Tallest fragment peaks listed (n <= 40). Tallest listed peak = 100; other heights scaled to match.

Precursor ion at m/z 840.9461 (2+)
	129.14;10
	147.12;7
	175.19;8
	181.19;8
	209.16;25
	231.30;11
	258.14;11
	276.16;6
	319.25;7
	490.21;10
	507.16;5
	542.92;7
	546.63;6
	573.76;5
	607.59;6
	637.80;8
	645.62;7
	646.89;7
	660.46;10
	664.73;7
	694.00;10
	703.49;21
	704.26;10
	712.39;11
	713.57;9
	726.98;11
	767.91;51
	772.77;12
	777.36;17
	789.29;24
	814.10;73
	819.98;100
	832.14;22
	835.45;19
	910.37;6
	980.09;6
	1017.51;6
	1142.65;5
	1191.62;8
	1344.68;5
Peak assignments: y1 +K at 147.12, y2 +E at 276.16, y4 +TL at 490.21, y11 at 1344.68, y13 2+ +AQ at 772.77, b2 +HA at 209.16, b10 at 1191.62, b11 2+ +T at 646.89, b13 2+ +LE at 767.91, y1-H2O at 129.14, y2-H2O at 258.14, y9-H2O 2+ at 542.92, b3-H2O at 319.25, a2 at 181.19, b12 2+ or y6-NH3 at 703.49, precursor-H2O 2+ at 832.14
Match: HAQKNERPMVTLEK
Probability correct: 99%
Elemental formula: C71H121N23O22S; Monoisotopic mass: 1679.8777 Da; Precursor mass error: -0.0 ppm; Intensity explained: 37%; Backbone bonds with an ion: 7 of 13; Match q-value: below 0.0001; From protein: Methionine synthase (metH, A0QZX6); Neutral mass: 1679.878 Da

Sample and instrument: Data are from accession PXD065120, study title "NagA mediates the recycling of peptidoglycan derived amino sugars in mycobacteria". This one is from Mycolicibacterium smegmatis. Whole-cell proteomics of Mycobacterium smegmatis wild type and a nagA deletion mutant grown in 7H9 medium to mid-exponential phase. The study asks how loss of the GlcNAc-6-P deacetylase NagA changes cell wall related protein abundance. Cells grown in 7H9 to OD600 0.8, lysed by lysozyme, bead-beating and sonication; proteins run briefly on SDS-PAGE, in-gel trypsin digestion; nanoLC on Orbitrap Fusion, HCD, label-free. Conditions of this sample: material: whole cells; medium: Middlebrook 7H9; time: mid-exponential phase (OD600 0.8); genotype: wild type. The peptides result from digestion with trypsin. Recorded on Orbitrap Fusion. Fragment m/z values are accurate only to about 0.5.